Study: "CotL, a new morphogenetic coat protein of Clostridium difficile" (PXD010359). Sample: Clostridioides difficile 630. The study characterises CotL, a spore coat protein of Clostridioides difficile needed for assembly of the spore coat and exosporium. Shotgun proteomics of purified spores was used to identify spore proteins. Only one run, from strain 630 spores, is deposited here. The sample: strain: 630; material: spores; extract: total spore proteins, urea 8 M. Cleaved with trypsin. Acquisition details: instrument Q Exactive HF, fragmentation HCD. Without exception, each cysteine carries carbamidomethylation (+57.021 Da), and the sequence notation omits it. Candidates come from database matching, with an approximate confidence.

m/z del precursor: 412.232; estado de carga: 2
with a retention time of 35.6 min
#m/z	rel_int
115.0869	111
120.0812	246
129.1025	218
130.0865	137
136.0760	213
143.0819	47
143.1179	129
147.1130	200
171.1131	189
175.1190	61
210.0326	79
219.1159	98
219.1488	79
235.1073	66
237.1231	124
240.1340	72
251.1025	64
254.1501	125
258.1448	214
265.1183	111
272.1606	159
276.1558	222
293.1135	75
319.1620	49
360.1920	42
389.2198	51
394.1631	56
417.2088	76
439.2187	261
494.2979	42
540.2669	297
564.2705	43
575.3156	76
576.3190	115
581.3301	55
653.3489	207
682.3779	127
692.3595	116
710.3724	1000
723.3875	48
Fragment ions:
y1 +K 147.1130
y2 +E 276.1558
y3 +Y 439.2187
y4 +T 540.2669
y5 +L 653.3489
y6 +G 710.3724
b2 +IG 171.1131
y1-H2O 129.1025
y1-NH3 130.0865
y2-H2O 258.1448
y6-H2O 692.3595
a2 143.1179
internal TY-CO 237.1231
internal GLT-H2O 254.1501
internal TY 265.1183
internal GLT 272.1606
internal YE 293.1135
internal TYE 394.1631
imm. Y 136.0760
What it could be:
  IGLTYEK [confident]
PTMs: none; Chemical formula: C38H62N8O12; Intensity explained: 71%; Backbone bonds with an ion: 6 of 6; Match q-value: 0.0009; Measured neutral mass: 822.449 Da